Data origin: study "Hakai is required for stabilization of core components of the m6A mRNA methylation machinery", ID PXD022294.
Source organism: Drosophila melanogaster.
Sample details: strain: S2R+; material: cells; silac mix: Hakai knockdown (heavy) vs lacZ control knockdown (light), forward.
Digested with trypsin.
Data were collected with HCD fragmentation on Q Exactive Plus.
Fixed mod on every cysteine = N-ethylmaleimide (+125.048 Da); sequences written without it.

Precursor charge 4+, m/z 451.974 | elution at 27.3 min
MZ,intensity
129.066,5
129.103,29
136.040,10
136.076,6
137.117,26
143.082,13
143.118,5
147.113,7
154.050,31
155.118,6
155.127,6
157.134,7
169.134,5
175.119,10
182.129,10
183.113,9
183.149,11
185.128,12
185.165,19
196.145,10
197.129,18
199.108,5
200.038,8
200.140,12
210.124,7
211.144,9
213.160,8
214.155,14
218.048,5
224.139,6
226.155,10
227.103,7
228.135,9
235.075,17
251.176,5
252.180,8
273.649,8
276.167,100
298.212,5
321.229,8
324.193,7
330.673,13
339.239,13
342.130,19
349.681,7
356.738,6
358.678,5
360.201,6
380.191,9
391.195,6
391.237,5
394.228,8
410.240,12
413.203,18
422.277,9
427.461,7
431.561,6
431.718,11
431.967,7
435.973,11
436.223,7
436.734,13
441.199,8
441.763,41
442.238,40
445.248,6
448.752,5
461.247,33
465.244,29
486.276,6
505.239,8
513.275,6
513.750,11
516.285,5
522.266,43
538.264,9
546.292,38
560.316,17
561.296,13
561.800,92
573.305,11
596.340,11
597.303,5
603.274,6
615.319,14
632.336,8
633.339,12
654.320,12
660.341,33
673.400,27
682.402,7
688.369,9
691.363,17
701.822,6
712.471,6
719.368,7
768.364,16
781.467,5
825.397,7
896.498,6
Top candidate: KPLM(+15.99)EM(+15.99)NGIRPDDTR
Probability correct: 99%
Close rivals: none
Modifications: oxidation on M4 and oxidation on M6
Chemical formula: C73H125N23O26S2
Calculated monoisotopic mass: 1803.8608 Da
Backbone bonds with an ion: 12 of 14
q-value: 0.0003
Marked peaks: 175.12: y1, 226.16: b2, 276.17: y2, 321.23: b3-18, 339.24: b3, 380.19: y6^2+, 391.20: y3, 422.28: b4-64, 435.97: precursor-64^4+, 436.22: precursor-64^4+ isotope, 436.73: y7^2+, 465.24: y8^2+, 486.28: b4, 513.75: y9-17^2+, 522.27: y9^2+, 597.30: b5-18, 603.27: y5, 615.32: b5